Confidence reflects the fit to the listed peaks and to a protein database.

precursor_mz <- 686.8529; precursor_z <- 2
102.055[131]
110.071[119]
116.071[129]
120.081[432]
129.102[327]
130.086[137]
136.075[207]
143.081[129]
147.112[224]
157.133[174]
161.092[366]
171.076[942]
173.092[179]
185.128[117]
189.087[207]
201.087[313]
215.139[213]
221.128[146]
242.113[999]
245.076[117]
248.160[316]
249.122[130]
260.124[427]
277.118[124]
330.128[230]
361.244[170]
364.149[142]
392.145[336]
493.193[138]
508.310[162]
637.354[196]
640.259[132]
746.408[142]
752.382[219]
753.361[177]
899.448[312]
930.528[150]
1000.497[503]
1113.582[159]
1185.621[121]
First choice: TSALTFDEFITK (0.99)
Modified residues: none
Formula: C63H97N13O21
Theoretical neutral mass: 1371.6922 Da
Precursor error: -0.7 ppm
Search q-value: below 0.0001
From protein: Flavin reductase like domain-containing protein (MEDL_34608, A0A8S3SWM5)
Protein positions: 360-371
Stretches of unproven order: T1-S2
Annotation:
102.055[131] "Imm-E"
110.071[119] "none"
116.071[129] "none"
120.081[432] "Imm-F"
129.102[327] "y1-H2O"
130.086[137] "y1-NH3"
136.075[207] "none"
143.081[129] "none"
147.112[224] "y1"
157.133[174] "internal AL-CO"
161.092[366] "a2"
171.076[942] "b2-H2O"
173.092[179] "none"
185.128[117] "internal AL"
189.087[207] "b2"
201.087[313] "none"
215.139[213] "internal LT"
221.128[146] "internal TF-CO"
242.113[999] "b3-H2O"
245.076[117] "internal DE"
248.160[316] "y2"
249.122[130] "internal TF"
260.124[427] "b3"
277.118[124] "internal EF"
330.128[230] "none"
361.244[170] "y3"
364.149[142] "internal TFD"
392.145[336] "internal FDE"
493.193[138] "internal TFDE"
508.310[162] "y4"
637.354[196] "y5"
640.259[132] "none"
746.408[142] "none"
752.382[219] "y6"
753.361[177] "none"
899.448[312] "y7"
930.528[150] "none"
1000.497[503] "y8"
1113.582[159] "y9"
1185.621[121] "none"

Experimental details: Taxonomy: Mytilus edulis. Sample conditions: material: digestive gland mitochondria; extract: phosphoprotein enrichment; treatment: hypoxia-reoxygenation (10 min anoxia, 15 min reoxygenation). Protease used: trypsin. The mass spectrometer used for acquisition was Q Exactive.